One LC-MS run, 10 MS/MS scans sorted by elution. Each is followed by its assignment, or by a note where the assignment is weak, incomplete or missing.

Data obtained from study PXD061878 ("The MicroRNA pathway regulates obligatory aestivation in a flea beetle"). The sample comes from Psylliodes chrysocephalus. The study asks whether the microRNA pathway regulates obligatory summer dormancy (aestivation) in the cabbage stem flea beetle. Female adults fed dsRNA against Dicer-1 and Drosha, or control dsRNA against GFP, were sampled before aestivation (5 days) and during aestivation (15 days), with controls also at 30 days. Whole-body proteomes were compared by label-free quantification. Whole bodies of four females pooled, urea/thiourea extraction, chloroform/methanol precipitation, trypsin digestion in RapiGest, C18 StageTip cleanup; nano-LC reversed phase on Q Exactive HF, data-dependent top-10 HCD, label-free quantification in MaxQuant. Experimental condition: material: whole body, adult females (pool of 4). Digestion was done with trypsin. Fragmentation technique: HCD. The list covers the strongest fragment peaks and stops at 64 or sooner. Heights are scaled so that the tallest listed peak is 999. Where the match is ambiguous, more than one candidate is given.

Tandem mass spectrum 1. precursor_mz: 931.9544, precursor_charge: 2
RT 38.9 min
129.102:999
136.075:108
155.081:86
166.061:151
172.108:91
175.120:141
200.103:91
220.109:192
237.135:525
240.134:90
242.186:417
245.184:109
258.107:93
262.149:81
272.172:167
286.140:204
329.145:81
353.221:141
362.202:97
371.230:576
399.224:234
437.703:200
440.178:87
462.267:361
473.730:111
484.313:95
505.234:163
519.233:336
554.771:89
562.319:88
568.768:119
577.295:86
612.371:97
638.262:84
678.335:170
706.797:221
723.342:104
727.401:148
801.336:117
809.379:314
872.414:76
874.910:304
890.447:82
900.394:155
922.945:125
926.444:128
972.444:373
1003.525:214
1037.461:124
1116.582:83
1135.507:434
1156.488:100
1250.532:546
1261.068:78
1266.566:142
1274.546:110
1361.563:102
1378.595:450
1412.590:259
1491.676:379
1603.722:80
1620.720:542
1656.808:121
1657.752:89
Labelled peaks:
y1: 175.120
y2: 262.149
y4: 462.267
y5: 577.295
y6: 678.335
y7: 809.379
y8: 972.444
y9: 1135.507
y10: 1250.532
y11: 1378.595
y12: 1491.676
y13: 1620.720
y14^2: 874.910
b2: 242.186
b3: 371.230
b4: 484.313
b5: 612.371
b6: 727.401
y11-17: 1361.563
b3-18: 353.221
precursor-17^2: 922.945
Imm-Y: 136.075
Top candidate: IKELQDYYMTDSISR with an M+1 precursor (near certain, 99%)

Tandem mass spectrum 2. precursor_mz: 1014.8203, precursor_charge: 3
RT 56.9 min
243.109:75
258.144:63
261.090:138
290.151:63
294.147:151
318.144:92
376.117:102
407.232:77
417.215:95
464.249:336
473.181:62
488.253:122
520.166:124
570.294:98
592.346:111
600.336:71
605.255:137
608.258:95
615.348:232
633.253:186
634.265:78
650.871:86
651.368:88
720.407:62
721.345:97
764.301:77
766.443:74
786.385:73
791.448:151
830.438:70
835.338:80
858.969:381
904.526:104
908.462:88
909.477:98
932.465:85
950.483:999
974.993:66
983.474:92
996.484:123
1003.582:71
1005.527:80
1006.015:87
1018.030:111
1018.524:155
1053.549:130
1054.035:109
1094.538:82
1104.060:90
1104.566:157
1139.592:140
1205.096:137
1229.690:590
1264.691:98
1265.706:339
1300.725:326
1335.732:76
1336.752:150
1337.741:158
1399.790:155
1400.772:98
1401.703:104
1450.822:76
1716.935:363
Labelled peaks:
y4: 464.249
y5: 592.346
y6: 720.407
y7: 791.448
y8: 904.526
y9: 1003.582
y11: 1229.690
y11^2: 615.348
y12: 1300.725
y12^2: 650.871
y13: 1399.790
y16: 1716.935
y16^2: 858.969
y17^2: 909.477
y19^2: 1018.030
y20^2: 1053.549
y21^2: 1104.060
y22^2: 1139.592
y23^2: 1205.096
b2: 261.090
b3: 376.117
b5: 520.166
b6: 633.253
b7: 764.301
b8: 835.338
SGI internal: 258.144
PGY internal: 318.144
IMAT internal: 417.215
PGYVA internal: 488.253
y12^2 isotope: 651.368
y19^2 isotope: 1018.524
y21^2 isotope: 1104.566
Top candidate: MEDSGIMATAC[Carbamidomethyl]GTPGYVAPEVLAQKPYGK with an M+1 precursor (near certain, 99%)

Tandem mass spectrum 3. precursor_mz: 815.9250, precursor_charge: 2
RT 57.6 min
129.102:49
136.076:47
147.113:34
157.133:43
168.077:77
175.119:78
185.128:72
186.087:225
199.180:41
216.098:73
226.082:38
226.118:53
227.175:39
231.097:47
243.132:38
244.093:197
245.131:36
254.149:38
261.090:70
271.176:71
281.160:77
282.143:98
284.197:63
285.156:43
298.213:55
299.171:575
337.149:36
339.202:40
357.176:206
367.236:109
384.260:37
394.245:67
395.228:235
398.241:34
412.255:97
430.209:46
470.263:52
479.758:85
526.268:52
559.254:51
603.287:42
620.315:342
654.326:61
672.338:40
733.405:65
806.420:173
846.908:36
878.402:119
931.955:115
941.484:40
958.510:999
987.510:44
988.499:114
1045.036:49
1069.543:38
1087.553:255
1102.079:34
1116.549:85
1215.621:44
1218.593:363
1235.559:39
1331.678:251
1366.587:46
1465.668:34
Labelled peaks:
y1: 175.119
y5: 620.315
y6: 733.405
y8: 958.510
y8^2: 479.758
y9: 1087.553
y10: 1218.593
y11: 1331.678
b2: 186.087
b3: 299.171
b4: 412.255
b6: 672.338
y5-17: 603.287
y8-17: 941.484
y9-18: 1069.543
b2-18: 168.077
b3-18: 281.160
b3-17: 282.143
b4-18: 394.245
b4-17: 395.228
b5-17: 526.268
b6-18: 654.326
a3: 271.176
a4: 384.260
precursor-18^2: 806.420
II-28 internal: 199.180
PQ internal: 226.118
II internal: 227.175
IM internal: 245.131
ME internal: 261.090
GII internal: 284.197
PQL internal: 339.202
Top candidate: QGIIMEPQLPSNFR with an M+1 precursor (near certain, 99%)

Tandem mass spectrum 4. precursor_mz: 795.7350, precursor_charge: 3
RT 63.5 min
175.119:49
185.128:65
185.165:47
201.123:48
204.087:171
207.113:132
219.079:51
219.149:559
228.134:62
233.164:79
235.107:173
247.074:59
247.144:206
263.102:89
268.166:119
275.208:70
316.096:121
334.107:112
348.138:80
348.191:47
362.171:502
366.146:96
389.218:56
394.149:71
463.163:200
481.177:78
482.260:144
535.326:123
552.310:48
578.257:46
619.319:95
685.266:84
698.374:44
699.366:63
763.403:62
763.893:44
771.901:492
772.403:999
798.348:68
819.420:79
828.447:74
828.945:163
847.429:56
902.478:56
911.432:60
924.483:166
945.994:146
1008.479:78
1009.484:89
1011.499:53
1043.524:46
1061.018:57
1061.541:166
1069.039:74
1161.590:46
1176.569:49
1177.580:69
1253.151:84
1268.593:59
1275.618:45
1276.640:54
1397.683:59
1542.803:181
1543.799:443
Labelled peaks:
y2: 275.208
y4: 535.326
y4^2: 268.166
y7: 924.483
y8: 1061.541
y9: 1176.569
y13: 1542.803
y13^2: 771.901
y14^2: 828.447
b2: 247.144
b3: 362.171
y8-18: 1043.524
a2: 219.149
DMS-18 internal: 316.096
DMS internal: 334.107
MSF-18 internal: 348.138
SFI internal: 348.191
MSF internal: 366.146
PYK internal: 389.218
FDMS internal: 481.177
PGLVD internal: 482.260
PGLVDH internal: 619.319
y13^2 isotope: 772.403
y14^2 isotope: 828.945
y9 isotope: 1177.580
y13 isotope: 1543.799
Top candidate: VFDMSFIPGLVDHPEYPYKK with an M+3 precursor (near certain, 99%)

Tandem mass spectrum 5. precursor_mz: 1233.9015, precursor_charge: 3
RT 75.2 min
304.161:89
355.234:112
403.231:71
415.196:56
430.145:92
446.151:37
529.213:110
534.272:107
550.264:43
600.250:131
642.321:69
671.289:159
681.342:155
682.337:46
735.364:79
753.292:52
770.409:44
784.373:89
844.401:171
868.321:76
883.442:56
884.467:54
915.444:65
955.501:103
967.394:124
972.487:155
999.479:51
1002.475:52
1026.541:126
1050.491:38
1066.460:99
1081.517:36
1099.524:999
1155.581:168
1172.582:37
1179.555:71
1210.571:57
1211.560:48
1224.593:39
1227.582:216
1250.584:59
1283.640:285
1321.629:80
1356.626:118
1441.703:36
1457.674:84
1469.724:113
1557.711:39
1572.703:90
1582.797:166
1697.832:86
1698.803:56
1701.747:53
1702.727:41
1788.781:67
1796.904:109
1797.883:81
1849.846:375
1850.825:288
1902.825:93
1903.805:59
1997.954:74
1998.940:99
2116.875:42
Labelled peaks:
y2: 304.161
y3: 403.231
y4: 534.272
y5: 681.342
y6: 844.401
y7: 915.444
y8: 1002.475
y9: 1099.524
y9^2: 550.264
y10: 1227.582
y11: 1356.626
y12: 1457.674
y13: 1572.703
y14: 1701.747
y15: 1788.781
y16: 1903.805
b8: 884.467
b9: 955.501
b10: 1026.541
b11: 1155.581
b12: 1283.640
b12^2: 642.321
b13: 1469.724
b13^2: 735.364
b14: 1582.797
b15: 1697.832
b16: 1796.904
b18: 1998.940
y9-18: 1081.517
y10-17: 1210.571
WID internal: 415.196
Top candidate: TSAIFLHNAAEQWIDVN[Deamidated]SEDTEQPSAYFMVER (likely, 65%); alternatively TSAIFLHNAAEQWIDVNSEDTEQPSAYFMVER with an M+1 precursor (long shot, 25%)

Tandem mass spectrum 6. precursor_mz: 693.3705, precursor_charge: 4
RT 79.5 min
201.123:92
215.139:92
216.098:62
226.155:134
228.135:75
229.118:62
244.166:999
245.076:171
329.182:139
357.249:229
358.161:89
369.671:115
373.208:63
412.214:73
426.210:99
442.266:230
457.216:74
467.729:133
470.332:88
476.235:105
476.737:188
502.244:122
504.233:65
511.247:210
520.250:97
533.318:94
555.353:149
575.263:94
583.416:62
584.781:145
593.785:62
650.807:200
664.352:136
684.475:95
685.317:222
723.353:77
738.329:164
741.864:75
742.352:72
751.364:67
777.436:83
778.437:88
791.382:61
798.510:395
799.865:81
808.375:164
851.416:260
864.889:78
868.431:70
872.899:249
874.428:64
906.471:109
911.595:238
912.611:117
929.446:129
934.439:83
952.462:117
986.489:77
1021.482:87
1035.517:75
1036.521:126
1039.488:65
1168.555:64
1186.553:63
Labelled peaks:
y2: 244.166
y3: 357.249
y4: 470.332
y5: 583.416
y6: 684.475
y7: 798.510
y8: 911.595
b5: 504.233
b6: 575.263
b7: 738.329
b7^2: 369.671
b8: 851.416
b8^2: 426.210
b9: 952.462
b9^2: 476.737
b10: 1039.488
b10^2: 520.250
b11: 1186.553
b11^2: 593.785
b12^2: 650.807
b15^2: 808.375
b16^2: 872.899
b17^2: 929.446
y2-18: 226.155
b9-18: 934.439
b9-18^2: 467.729
b10-18: 1021.482
b10-18^2: 511.247
b11-18: 1168.555
b11-18^2: 584.781
b13-18^2: 685.317
b14-18^2: 741.864
b14-17^2: 742.352
b15-17^2: 799.865
a5: 476.235
SL internal: 201.123
IT internal: 215.139
NT internal: 216.098
IN internal: 228.135
LD internal: 229.118
DE internal: 245.076
INT internal: 329.182
LDE internal: 358.161
LINT internal: 442.266
Top candidate: GTHAHAYITSFNSLDELINTLLIPK with an M+2 precursor (near certain, 99%)

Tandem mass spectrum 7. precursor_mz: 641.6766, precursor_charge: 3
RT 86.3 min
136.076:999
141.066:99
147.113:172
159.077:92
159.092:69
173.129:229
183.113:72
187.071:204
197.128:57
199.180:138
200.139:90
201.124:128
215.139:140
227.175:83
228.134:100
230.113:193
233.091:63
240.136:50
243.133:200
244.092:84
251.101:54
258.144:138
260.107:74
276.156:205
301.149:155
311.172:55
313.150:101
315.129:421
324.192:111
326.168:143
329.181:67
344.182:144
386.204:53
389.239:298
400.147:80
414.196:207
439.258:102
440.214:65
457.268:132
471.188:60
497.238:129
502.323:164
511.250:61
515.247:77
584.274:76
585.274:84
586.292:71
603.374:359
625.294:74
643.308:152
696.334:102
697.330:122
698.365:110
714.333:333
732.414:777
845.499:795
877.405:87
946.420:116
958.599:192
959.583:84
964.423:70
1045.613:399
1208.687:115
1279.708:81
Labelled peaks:
y1: 147.113
y2: 276.156
y3: 389.239
y4: 502.323
y5: 603.374
y6: 732.414
y7: 845.499
y9: 1045.613
y10: 1208.687
y11: 1279.708
b2: 187.071
b3: 315.129
b4: 414.196
b5: 515.247
b6: 643.308
b7: 714.333
b8: 877.405
y2-18: 258.144
b5-18: 497.238
b6-18: 625.294
b7-18: 696.334
b9-18: 946.420
a2: 159.077
a4: 386.204
VT-28 internal: 173.129
VT-18 internal: 183.113
TL-18 internal: 197.128
LL-28 internal: 199.180
QV-28 internal: 200.139
VT internal: 201.124
TL internal: 215.139
LL internal: 227.175
QV internal: 228.134
TQ internal: 230.113
YS-18 internal: 233.091
LE internal: 243.133
DQ internal: 244.092
YS internal: 251.101
TQA internal: 301.149
QVT-18 internal: 311.172
LET-18 internal: 326.168
QVT internal: 329.181
LET internal: 344.182
LLET internal: 457.268
Imm-Y: 136.076
Top candidate: ADQVTQAYSLLETLLEK with an M+1 precursor (near certain, 99%)

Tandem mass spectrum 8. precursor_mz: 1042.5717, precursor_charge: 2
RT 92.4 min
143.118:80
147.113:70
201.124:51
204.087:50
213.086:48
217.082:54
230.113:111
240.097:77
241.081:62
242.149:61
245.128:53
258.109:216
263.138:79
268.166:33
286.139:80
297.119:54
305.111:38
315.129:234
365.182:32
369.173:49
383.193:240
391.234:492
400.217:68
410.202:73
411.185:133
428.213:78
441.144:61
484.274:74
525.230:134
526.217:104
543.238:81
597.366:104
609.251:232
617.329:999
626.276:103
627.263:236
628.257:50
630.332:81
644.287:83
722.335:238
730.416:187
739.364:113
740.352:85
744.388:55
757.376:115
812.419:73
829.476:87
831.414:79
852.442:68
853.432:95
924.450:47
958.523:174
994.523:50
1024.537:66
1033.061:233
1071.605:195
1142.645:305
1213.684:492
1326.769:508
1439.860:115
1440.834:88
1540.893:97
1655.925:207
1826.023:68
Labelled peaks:
y1: 147.113
y3: 391.234
y5: 617.329
y6: 730.416
y7: 829.476
y8: 958.523
y9: 1071.605
y10: 1142.645
y11: 1213.684
y12: 1326.769
y13: 1439.860
y14: 1540.893
y15: 1655.925
y17: 1826.023
b2: 258.109
b3: 315.129
b4: 428.213
b5: 543.238
b6: 644.287
b7: 757.376
b2-18: 240.097
b2-17: 241.081
b3-18: 297.119
b4-18: 410.202
b4-17: 411.185
b5-18: 525.230
b5-17: 526.217
b6-18: 626.276
b6-17: 627.263
b7-18: 739.364
b7-17: 740.352
b8-18: 852.442
b8-17: 853.432
b10-18: 994.523
a2: 230.113
a4: 400.217
precursor-18^2: 1033.061
DT internal: 217.082
PF internal: 245.128
GID internal: 286.139
Top candidate: QEGIDTIIAALEVIPEPFK with an M+1 precursor (near certain, 99%)

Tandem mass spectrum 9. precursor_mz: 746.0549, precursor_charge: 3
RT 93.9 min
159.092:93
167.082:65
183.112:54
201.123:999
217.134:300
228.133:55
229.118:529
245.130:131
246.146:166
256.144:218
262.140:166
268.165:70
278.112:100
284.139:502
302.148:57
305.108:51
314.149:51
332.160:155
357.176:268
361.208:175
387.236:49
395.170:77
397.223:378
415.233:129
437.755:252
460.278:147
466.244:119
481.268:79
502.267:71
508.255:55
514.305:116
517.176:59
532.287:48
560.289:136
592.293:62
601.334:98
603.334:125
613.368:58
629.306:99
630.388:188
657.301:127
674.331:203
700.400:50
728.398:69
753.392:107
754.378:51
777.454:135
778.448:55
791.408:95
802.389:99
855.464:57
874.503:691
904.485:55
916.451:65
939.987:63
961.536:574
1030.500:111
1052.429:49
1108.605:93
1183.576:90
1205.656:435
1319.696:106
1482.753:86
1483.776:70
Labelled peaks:
y2: 262.140
y3: 361.208
y4: 460.278
y6: 630.388
y7: 777.454
y8: 874.503
y8^2: 437.755
y9: 961.536
y9^2: 481.268
y10: 1108.605
y11: 1205.656
y11^2: 603.334
y12: 1319.696
y13: 1482.753
y16^2: 939.987
b2: 229.118
b3: 357.176
b6: 753.392
b7: 916.451
b8: 1030.500
a2: 201.123
PF-28 internal: 217.134
PF internal: 245.130
PW-28 internal: 256.144
YN internal: 278.112
PW internal: 284.139
PFG internal: 302.148
PFS-18 internal: 314.149
PFS internal: 332.160
PWL internal: 397.223
PFGL internal: 415.233
PFGLV internal: 514.305
PWLY internal: 560.289
PFGLVV internal: 613.368
PWLYN internal: 674.331
Imm-W: 159.092
Top candidate: DLQPWLYNPFSPFGLVVDK with an M+1 precursor (near certain, 99%)

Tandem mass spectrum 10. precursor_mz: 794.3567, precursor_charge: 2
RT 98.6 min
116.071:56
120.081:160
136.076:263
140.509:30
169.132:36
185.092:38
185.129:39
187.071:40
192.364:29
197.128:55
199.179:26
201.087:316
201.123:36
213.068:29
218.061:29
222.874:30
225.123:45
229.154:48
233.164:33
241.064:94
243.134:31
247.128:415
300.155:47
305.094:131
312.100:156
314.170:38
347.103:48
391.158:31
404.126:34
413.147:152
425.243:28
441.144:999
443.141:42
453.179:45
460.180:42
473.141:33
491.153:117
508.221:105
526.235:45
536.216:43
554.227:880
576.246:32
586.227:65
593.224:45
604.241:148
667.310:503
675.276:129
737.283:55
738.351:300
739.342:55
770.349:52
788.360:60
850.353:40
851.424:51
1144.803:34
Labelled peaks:
y2: 247.128
y5: 593.224
y7: 737.283
y8: 850.353
b2: 241.064
b3: 312.100
b4: 441.144
b5: 554.227
b6: 667.310
b7: 738.351
b8: 851.424
b5-18: 536.216
a2: 213.068
a4: 413.147
a5: 526.235
IA internal: 185.129
GE internal: 187.071
AE internal: 201.087
IS internal: 201.123
GC[Carbamidomethyl] internal: 218.061
EL-18 internal: 225.123
EL internal: 243.134
GEL internal: 300.155
AEL internal: 314.170
C[Carbamidomethyl]GE internal: 347.103
GC[Carbamidomethyl]GE internal: 404.126
Top candidate: C[Pyro-carbamidomethyl]PAELIAISGC[Carbamidomethyl]GELD (likely, 75%)